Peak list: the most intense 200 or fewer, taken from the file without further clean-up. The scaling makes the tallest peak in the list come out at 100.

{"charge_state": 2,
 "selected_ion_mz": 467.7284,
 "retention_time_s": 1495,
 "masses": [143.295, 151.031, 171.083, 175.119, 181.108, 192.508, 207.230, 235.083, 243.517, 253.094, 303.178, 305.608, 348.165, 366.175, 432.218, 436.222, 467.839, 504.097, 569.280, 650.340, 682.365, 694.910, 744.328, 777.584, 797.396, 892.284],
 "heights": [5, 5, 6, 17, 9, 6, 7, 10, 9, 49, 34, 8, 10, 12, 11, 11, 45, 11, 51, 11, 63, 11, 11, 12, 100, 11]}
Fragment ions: y1 +R at 175.12, y2 +Q at 303.18, y3 +E at 432.22, y4 +H at 569.28, y5 +L at 682.37, y6 +D at 797.40, b2 +HD at 253.09, b3 +L at 366.18, b2-18 at 235.08, b3-18 at 348.17
Interpretation: HDLHEQR
Confidence: 99%
Alternatives: none
Modified residues: none
Formula: C38H59N15O13
Theoretical neutral mass: 933.4417 Da
Matched intensity: 67%
Bond coverage: 6 of 6
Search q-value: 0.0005
Measured neutral mass: 933.442 Da
Termini: one end was not made by the enzyme

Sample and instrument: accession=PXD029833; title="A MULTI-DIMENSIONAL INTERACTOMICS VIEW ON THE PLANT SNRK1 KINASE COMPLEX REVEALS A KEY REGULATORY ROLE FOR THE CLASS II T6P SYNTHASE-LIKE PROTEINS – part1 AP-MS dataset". The sample under study is from Arabidopsis thaliana. Digestion enzyme: trypsin.